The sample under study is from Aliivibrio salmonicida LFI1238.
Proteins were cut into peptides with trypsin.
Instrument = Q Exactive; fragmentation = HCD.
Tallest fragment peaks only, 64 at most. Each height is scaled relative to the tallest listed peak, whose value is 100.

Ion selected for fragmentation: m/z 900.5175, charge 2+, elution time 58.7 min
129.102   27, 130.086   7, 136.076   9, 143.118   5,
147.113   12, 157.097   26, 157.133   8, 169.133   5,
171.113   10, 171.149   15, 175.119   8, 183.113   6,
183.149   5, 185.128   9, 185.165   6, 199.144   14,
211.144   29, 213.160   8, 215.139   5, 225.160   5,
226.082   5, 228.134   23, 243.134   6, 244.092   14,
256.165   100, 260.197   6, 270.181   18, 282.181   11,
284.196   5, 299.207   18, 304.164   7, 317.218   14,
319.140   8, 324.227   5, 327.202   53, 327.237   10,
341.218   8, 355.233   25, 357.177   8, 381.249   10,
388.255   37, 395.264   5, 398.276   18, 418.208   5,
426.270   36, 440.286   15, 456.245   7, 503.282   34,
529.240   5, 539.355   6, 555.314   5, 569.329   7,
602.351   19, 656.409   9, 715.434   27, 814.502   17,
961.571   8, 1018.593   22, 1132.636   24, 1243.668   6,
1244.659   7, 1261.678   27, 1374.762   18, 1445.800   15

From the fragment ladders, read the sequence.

Precursor m/z 900.5175, charge 2+, neutral mass 1799.020 Da.

y ladder from the C-terminus, baseline water + proton = 19.018:
y1 147.113: +128.095 = K
y2 260.197: +113.084 = L/I
y3 317.218: +57.021 = G
y4 388.255: +71.037 = A
y5 503.282: +115.027 = D
y6 602.351: +99.069 = V
y7 715.434: +113.083 = L/I
y8 814.502: +99.068 = V
y9 961.571: +147.069 = F
y10 1018.593: +57.022 = G
y11 1132.636: +114.043 = N
y12 1261.678: +129.042 = E
y13 1374.762: +113.084 = L/I
y14 1445.800: +71.038 = A
From the end of the y ladder to the whole peptide (MH+): 354.23 = an open gap

The b series goes from the N-terminus, and its starting value is a proton (1.007):
b 157.097: +156.090 = a gap that fits R, or G + V (order open)
b 256.165: +99.068 = V
b 355.233: +99.068 = V
b 426.270: +71.037 = A
b 539.355: +113.085 = L/I

These singly charged ions give only part of the sequence: <gap 156.090>VVALENGFVLVDAGLK. L is written for L/I.

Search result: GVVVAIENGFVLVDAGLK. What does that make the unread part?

- GV: calculated 156.090, observed 156.090
Calculated mass 1799.019 Da; observed 1799.020 Da.

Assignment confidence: near certain, 99%
Fragment matches: 129.102 is a2, 130.086 is y1-NH3, 143.118 is int. VA-CO, 147.113 is y1, 157.097 is b2, 157.133 is int. AI-CO, 171.113 is int. VA, 171.149 is int. VV-CO, 185.128 is int. AI, 185.165 is int. VL-CO, 199.144 is int. VV, 213.160 is int. VL, 215.139 is int. IE-CO, 226.082 is int. EN-H2O, 243.134 is int. IE, 244.092 is int. EN, 256.165 is b3, 260.197 is y2, 270.181 is int. VVA, 284.196 is int. VAI, 299.207 is y3-H2O, 304.164 is int. GFV, 317.218 is y3, 319.140 is int. NGF, 327.237 is a4, 355.233 is b4, 357.177 is int. IEN, 388.255 is y4, 398.276 is a5, 418.208 is int. NGFV, 426.270 is b5, 503.282 is y5, 539.355 is b6, 602.351 is y6, 715.434 is y7, 814.502 is y8, 961.571 is y9, 1018.593 is y10, 1132.636 is y11, 1243.668 is y12-H2O, 1244.659 is y12-NH3, 1261.678 is y12, 1374.762 is y13, 1445.800 is y14